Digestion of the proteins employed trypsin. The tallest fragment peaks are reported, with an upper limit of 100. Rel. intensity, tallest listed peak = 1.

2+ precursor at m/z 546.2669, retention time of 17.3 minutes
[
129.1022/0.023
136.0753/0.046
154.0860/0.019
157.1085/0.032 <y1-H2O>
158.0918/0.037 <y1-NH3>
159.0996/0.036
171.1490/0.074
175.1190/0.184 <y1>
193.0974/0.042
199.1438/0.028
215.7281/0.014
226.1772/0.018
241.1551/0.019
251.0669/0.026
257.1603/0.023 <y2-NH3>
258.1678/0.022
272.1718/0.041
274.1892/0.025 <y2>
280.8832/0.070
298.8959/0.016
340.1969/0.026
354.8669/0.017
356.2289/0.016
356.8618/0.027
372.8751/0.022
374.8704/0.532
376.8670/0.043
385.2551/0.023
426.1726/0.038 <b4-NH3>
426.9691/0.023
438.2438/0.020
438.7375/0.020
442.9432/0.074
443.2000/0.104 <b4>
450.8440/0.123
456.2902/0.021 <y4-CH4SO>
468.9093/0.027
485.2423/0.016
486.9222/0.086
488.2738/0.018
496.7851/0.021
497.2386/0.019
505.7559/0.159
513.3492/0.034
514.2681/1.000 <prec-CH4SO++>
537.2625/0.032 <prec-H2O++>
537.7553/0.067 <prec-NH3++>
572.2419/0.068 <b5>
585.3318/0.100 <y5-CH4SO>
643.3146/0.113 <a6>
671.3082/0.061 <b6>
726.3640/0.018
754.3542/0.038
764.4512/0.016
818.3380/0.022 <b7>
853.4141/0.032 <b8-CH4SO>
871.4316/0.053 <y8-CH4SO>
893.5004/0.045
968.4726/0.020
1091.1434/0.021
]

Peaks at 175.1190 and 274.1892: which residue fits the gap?
The gap is 99.0702, which matches valine (V), residue mass 99.0684.

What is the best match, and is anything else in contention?
RGNDEVM[+15.9949]VR - 99%

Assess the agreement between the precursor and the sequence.
A theoretical m/z of 546.2667 puts the error at +0.3 ppm.

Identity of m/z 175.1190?
Ion y1 is the peak at m/z 175.1190: the last residue (R), charge 1+.